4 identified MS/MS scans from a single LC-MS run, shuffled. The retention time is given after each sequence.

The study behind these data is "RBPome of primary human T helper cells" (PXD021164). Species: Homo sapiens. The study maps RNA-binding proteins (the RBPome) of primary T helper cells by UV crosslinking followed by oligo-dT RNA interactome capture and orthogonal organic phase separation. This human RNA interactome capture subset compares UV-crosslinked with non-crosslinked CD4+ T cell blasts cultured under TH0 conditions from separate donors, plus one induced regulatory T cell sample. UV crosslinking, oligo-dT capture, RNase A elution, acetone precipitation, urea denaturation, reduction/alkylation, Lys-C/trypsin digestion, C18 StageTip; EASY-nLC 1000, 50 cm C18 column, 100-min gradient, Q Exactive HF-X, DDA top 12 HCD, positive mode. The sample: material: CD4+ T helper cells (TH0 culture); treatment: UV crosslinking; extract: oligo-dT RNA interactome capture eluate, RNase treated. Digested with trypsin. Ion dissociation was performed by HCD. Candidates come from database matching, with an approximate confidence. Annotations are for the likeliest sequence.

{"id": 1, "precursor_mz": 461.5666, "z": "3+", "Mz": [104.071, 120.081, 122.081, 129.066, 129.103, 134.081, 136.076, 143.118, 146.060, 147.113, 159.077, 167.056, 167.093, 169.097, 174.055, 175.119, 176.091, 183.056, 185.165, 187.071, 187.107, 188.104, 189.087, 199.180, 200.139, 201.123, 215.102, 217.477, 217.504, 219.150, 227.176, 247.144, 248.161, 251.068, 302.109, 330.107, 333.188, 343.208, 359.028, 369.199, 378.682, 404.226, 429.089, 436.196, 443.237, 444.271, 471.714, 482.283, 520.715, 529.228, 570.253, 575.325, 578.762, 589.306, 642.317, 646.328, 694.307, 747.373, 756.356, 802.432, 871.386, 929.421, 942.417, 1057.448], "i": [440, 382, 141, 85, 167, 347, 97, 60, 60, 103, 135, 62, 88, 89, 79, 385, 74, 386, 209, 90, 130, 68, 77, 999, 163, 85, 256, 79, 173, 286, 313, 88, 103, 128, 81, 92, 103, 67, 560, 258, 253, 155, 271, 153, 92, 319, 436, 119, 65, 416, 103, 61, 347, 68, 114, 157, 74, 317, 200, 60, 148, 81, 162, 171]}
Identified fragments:
- 199.180: a2
- 471.714: y7++
- 529.228: y8++
- 175.119: y1
- 578.762: y9++
- 227.176: b2
- 369.199: y2
- 378.682: y5++
- 756.356: y5
- 1057.448: y8
- 942.417: y7
- 436.196: y6++
- 871.386: y6
- 482.283: y3
- 642.317: y4
- 570.253: y9-NH3++
- 520.715: y8-NH3++
Hits: {"LLVDADNC(cam)LH(cam)R": 0.90}
tR = 58.6 min

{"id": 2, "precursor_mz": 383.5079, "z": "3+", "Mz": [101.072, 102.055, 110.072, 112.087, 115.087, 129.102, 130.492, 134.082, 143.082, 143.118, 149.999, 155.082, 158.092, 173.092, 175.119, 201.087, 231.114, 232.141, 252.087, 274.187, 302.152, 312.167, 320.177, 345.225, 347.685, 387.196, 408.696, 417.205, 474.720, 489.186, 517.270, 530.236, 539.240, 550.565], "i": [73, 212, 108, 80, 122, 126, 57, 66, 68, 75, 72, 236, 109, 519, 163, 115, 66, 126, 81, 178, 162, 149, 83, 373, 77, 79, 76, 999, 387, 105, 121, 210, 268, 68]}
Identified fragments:
- 417.205: y7++
- 173.092: a2
- 474.720: y8++
- 345.225: y3
- 539.240: y9++
- 102.055: imm. E
- 530.236: y9-H2O++
- 175.119: y1
- 232.141: y2
- 517.270: y5
- 201.087: b2
- 158.092: y1-NH3
- 489.186: DC(cam)RG internal
- 112.087: imm. R-NH3
- 408.696: y7-NH3++
Hits: {"AEDC(cam)RGDIGR": 0.99}
tR = 23.6 min

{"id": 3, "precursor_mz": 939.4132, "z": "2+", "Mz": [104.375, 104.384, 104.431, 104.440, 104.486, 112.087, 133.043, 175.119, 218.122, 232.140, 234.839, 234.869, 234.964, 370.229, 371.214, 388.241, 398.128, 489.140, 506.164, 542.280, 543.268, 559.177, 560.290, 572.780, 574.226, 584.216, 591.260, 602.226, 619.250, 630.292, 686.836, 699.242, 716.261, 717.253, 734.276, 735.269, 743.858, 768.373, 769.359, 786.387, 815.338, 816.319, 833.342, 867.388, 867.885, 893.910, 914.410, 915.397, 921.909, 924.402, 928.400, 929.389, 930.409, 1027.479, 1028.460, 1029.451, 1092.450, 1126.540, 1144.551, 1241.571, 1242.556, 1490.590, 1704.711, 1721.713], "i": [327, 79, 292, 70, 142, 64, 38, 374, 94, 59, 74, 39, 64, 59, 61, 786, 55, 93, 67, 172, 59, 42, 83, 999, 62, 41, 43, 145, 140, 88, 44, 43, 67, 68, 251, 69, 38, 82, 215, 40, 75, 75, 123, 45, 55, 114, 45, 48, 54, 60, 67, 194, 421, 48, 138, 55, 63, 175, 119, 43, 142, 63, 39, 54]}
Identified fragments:
- 572.780: y10++
- 388.241: y3
- 930.409: precursor-H2O++
- 175.119: y1
- 734.276: b7
- 769.359: y7-NH3
- 929.389: y8-NH3
- 1126.540: y10-H2O
- 542.280: y5-H2O
- 602.226: b6-NH3
- 1242.556: y11-NH3
- 619.250: b6
- 1028.460: y9-NH3
- 833.342: b8
- 1144.551: y10
- 489.140: b5-NH3
- 630.292: y11++
- 560.290: y5
- 768.373: y7-H2O
- 815.338: b8-H2O
- 816.319: b8-NH3
- 717.253: b7-NH3
- 506.164: b5
- 928.400: y8-H2O
- 716.261: b7-H2O
- 112.087: imm. R-NH3
- 1092.450: b10
- 1490.590: b14
- 371.214: y3-NH3
- 543.268: y5-NH3
- 370.229: y3-H2O
- 867.885: y15++ isotope
- 1027.479: y9-H2O
- 914.410: b9-H2O
- 867.388: y15++
- 686.836: y12++
- 1241.571: y11-H2O
- 786.387: y7
- 743.858: y13++
- 133.043: imm. C(cam)
Hits: {"SGSC(cam)NIDVVC(cam)PEGDGRR": 0.99}
tR = 57.8 min

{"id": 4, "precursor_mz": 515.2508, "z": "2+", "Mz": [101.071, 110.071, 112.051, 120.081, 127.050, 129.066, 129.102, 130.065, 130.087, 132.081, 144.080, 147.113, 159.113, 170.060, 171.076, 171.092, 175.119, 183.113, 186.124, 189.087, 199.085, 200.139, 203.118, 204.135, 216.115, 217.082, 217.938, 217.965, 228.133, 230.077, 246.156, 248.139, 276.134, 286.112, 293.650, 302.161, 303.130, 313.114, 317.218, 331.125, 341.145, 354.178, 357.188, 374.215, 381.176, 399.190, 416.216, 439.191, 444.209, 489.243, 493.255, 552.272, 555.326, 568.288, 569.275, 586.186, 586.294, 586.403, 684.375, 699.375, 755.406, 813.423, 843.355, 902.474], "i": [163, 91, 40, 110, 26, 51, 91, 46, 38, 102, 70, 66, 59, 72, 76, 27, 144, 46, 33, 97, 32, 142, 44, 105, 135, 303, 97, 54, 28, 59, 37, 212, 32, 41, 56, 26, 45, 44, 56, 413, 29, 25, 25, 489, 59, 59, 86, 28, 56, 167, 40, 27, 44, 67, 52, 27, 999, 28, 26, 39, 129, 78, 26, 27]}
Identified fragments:
- 586.294: y5
- 374.215: y3
- 331.125: b3
- 217.082: b2
- 489.243: y4
- 101.071: imm. Q
- 175.119: y1
- 200.139: NL-CO internal
- 189.087: a2
- 416.216: a4
- 813.423: y7
- 230.077: DN internal
- 293.650: y5++
- 444.209: b4
- 303.130: a3
- 313.114: b3-H2O
- 699.375: y6
- 246.156: y2
- 341.145: PN(deam)Q internal
- 228.133: NL internal
- 357.188: y3-NH3
Hits: {"TDNLPN(deam)QAR": 0.95}
tR = 34.2 min